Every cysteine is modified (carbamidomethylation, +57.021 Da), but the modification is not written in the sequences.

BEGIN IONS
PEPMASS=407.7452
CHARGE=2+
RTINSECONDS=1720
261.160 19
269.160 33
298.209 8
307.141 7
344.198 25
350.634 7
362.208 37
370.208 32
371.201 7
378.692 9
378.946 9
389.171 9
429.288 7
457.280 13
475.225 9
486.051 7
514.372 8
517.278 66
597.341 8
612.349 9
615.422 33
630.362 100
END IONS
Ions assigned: y2 +IH at 269.160, y3 +T at 370.208, y4 +F at 517.278, y5 +L at 630.362, b3 +AIL at 298.209, y5-H2O at 612.349, int. LF at 261.160, int. LFT-H2O at 344.198, int. LFT at 362.208
First choice: AILFTIH [0.95]
Chemical formula: C40H63N9O9
Theoretical neutral mass: 813.4749 Da
Error: +1.2 ppm
Bond coverage: 4 of 6
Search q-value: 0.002
Precursor neutral mass: 813.476 Da
Residues whose order the peaks leave open: A1-I2, I6-H7

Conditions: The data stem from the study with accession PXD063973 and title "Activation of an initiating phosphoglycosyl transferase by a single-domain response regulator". The sample analysed here came from Myxococcus xanthus DK 1622. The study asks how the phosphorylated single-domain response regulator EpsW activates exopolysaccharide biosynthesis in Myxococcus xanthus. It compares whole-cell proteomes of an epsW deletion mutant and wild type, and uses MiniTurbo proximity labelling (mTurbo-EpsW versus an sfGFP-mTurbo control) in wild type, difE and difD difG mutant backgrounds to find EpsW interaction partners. The sample: strain: DK1622 background; material: cells. The digest was prepared with trypsin. Peptides were fragmented with HCD and the spectra were recorded on Orbitrap Exploris 480.